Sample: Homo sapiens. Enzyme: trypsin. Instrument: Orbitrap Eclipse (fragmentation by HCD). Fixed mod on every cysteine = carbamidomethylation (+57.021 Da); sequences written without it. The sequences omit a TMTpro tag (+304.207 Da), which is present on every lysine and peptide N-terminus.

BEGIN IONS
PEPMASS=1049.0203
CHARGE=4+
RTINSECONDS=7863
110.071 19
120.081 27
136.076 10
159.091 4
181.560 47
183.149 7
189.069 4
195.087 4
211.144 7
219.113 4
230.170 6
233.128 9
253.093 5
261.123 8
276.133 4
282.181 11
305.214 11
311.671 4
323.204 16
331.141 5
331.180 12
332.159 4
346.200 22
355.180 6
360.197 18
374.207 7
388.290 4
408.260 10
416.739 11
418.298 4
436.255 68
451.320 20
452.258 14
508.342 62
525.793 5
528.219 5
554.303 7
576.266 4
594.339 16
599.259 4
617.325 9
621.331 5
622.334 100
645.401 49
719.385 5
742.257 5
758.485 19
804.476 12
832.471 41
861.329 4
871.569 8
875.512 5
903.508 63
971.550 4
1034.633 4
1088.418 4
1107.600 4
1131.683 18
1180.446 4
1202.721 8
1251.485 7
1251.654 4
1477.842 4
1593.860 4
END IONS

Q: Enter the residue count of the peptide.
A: The peptide has 32 residues.

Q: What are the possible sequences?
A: MWPLAFGSGMGLGMAYSNCQHDFQAPYLLHGK [99%]

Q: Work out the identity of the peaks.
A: 110.071 is imm(H), 120.081 is imm(F), 136.076 is imm(Y), 159.091 is imm(W), 183.149 is internal-PL-CO, 189.069 is internal-GM, 195.087 is internal-HG, 211.144 is internal-PL, 219.113 is internal-AF, 233.128 is internal-PY-CO, 253.093 is internal-HD, 261.123 is internal-PY, 276.133 is internal-FQ, 282.181 is internal-PLA, 305.214 is cleaved tag, 323.204 is y3++, 332.159 is internal-APY, 374.207 is internal-PYL, 408.260 is a1, 436.255 is b1, 451.320 is y1, 508.342 is y2, 528.219 is internal-QHDF, 594.339 is a2, 622.334 is b2, 645.401 is y3, 719.385 is b3, 758.485 is y4, 804.476 is a4, 832.471 is b4, 871.569 is y5, 875.512 is a5, 903.508 is b5, 1034.633 is y6, 1107.600 is b7, 1131.683 is y7, 1202.721 is y8, 1251.654 is b9, 1477.842 is y10